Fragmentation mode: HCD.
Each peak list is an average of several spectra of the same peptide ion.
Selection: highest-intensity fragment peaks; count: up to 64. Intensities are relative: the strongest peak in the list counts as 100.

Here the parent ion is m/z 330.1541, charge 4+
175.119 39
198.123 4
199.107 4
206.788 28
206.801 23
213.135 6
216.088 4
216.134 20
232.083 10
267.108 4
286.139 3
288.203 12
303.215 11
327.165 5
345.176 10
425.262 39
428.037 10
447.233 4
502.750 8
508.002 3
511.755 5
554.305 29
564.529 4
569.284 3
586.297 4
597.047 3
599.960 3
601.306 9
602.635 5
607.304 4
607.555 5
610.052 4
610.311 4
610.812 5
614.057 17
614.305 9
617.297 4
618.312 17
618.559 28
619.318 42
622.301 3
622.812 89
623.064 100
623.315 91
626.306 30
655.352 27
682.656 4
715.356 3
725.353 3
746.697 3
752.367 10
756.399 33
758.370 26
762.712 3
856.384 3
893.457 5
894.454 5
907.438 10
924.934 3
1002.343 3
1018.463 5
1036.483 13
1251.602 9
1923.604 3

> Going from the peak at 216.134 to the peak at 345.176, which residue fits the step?
A difference of 129.042 is observed; it matches glutamate (E), residue mass 129.043.

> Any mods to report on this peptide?
Yes. Present: phosphorylation on H4.

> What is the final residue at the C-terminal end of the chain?
Arginine, symbol R.

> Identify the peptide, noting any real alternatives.
SKEH[Phospho]TTEHLR
Estimated confidence: very high

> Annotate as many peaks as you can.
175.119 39 y1
198.123 4 b2-H2O
199.107 4 b2-NH3
206.788 28 n/a
206.801 23 n/a
213.135 6 y3^2
216.088 4 n/a
216.134 20 b2
232.083 10 n/a
267.108 4 n/a
286.139 3 n/a
288.203 12 y2
303.215 11 n/a
327.165 5 b3-H2O
345.176 10 b3
425.262 39 y3
428.037 10 n/a
447.233 4 n/a
502.750 8 n/a
508.002 3 n/a
511.755 5 n/a
554.305 29 y4
564.529 4 n/a
569.284 3 n/a
586.297 4 n/a
597.047 3 n/a
599.960 3 n/a
601.306 9 n/a
602.635 5 n/a
607.304 4 n/a
607.555 5 n/a
610.052 4 n/a
610.311 4 n/a
610.812 5 n/a
614.057 17 n/a
614.305 9 n/a
617.297 4 n/a
618.312 17 n/a
618.559 28 n/a
619.318 42 n/a
622.301 3 n/a
622.812 89 n/a
623.064 100 n/a
623.315 91 n/a
626.306 30 n/a
655.352 27 y5
682.656 4 n/a
715.356 3 n/a
725.353 3 n/a
746.697 3 n/a
752.367 10 n/a
756.399 33 y6
758.370 26 n/a
762.712 3 n/a
856.384 3 n/a
893.457 5 n/a
894.454 5 n/a
907.438 10 n/a
924.934 3 n/a
1002.343 3 n/a
1018.463 5 n/a
1036.483 13 n/a
1251.602 9 n/a
1923.604 3 n/a

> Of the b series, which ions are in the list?
b2 and b3.